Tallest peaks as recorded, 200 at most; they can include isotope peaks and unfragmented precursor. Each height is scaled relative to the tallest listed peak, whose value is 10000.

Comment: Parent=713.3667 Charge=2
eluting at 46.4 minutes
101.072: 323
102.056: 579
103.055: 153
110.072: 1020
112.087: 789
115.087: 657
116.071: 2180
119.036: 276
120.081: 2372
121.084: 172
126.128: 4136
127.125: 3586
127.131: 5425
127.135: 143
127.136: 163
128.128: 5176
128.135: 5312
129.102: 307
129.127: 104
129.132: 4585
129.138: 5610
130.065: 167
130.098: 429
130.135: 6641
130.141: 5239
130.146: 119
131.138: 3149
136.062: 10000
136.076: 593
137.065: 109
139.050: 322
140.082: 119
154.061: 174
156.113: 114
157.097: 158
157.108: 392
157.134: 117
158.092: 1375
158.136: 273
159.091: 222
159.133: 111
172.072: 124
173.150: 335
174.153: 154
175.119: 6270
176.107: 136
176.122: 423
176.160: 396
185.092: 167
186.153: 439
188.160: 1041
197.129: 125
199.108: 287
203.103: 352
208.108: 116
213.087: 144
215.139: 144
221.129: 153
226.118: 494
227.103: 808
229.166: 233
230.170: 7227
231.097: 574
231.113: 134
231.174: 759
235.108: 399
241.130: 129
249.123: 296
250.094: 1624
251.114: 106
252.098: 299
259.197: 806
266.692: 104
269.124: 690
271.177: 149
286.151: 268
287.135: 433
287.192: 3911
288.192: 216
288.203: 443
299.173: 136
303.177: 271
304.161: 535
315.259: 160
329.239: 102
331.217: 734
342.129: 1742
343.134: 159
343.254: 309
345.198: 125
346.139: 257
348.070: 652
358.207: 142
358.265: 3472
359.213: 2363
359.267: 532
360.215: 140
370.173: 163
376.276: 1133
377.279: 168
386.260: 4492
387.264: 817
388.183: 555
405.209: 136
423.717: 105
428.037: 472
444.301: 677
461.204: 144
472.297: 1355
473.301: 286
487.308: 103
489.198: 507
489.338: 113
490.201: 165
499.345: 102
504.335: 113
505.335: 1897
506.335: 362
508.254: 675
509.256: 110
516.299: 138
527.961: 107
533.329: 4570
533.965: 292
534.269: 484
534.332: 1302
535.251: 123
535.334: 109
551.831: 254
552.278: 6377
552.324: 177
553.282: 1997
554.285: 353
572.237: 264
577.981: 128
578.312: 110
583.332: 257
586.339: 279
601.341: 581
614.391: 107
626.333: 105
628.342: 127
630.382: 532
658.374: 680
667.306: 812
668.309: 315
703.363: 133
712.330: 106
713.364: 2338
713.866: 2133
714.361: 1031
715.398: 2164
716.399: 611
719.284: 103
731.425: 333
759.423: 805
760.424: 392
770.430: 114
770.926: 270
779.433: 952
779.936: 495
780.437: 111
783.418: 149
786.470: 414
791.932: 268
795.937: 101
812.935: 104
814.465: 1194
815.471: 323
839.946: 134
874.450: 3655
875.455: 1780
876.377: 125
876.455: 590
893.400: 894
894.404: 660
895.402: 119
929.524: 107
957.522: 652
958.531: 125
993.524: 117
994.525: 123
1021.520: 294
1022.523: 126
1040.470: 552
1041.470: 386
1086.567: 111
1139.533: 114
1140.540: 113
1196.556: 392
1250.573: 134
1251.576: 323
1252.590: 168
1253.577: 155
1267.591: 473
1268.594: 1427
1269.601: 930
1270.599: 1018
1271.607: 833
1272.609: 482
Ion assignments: 175.119 [y1], 304.161 [y2], 405.209 [y3], 552.278 [y4], 667.306 [y5], 893.400 [y7], 1040.470 [y8], 1139.533 [y9], 287.192 [b1], 386.260 [b2], 533.329 [b3], 630.382 [b4], 759.423 [b5], 874.450 [b6], 1021.520 [b7], 157.108 [y1-H2O], 158.092 [y1-NH3], 286.151 [y2-H2O], 287.135 [y2-NH3], 388.183 [y3-NH3], 534.269 [y4-H2O], 535.251 [y4-NH3], 876.377 [y7-NH3], 259.197 [a1], 358.265 [a2], 505.335 [a3], 731.425 [a5], 993.524 [a7], 713.364 [parent²⁺], 199.108 [int. PE-CO], 203.103 [int. TE-CO], 213.087 [int. TE-H2O], 221.129 [int. FT-CO], 227.103 [int. PE], 231.097 [int. TE], 231.113 [int. FT-H2O], 249.123 [int. FT], 342.129 [int. PEN[+0.9840]], 489.198 [int. FPEN[+0.9840]], 719.284 [int. PEN[+0.9840]FTE], 102.056 [imm E], 112.087 [imm R-NH3], 120.081 [imm F], 230.170 [whole tag], 126.128 [reporter], 127.125 [reporter], 127.131 [reporter], 127.135 [reporter], 127.136 [reporter], 128.128 [reporter], 128.135 [reporter], 129.127 [reporter], 129.132 [reporter], 129.138 [reporter], 130.135 [reporter], 130.141 [reporter], 130.146 [reporter], 131.138 [reporter], 121.084 [imm F M+1], 176.122 [y1 M+1], 231.174 [whole tag M+1], 288.192 [b1 M+1], 343.134 [int. PEN[+0.9840] M+1], 359.267 [a2 M+1], 387.264 [b2 M+1], 490.201 [int. FPEN[+0.9840] M+1], 506.335 [a3 M+1], 534.332 [b3 M+1], 535.334 [b3 M+2], 553.282 [y4 M+1], 554.285 [y4 M+2], 668.309 [y5 M+1], 713.866 [parent²⁺ M+1], 760.424 [b5 M+1], 875.455 [b6 M+1], 876.455 [b6 M+2], 894.404 [y7 M+1], 895.402 [y7 M+2], 994.525 [a7 M+1], 1022.523 [b7 M+1], 1041.470 [y8 M+1], 1140.540 [y9 M+1]
Candidate: [+229.1629]-GVFPEN[+0.9840]FTER 99%
Molecular formula: C62[13C]4H97N14[15N]O20; Error: +3.5 ppm; From protein: Myc box-dependent-interacting protein 1 (Bin1, O08539); Position in protein: 577-586; Organism: Mus musculus; Order not fixed by the main ion series: none

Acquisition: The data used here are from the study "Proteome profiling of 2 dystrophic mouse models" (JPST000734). The sample originates from Mus musculus. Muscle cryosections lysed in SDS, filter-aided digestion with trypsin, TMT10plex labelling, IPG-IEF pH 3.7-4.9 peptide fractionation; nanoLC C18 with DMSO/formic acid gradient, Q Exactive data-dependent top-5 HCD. Experimental condition: strain: C57BL/6 background; material: tibialis anterior muscle; health: mixed: healthy and Duchenne muscular dystrophy models; time: 80 weeks of age; multiplexed genotypes: wild type, mdx, mdx52 (3 mice each); fraction: IEF fraction 24. The digestion used trypsin. Instrument: Q Exactive, HCD.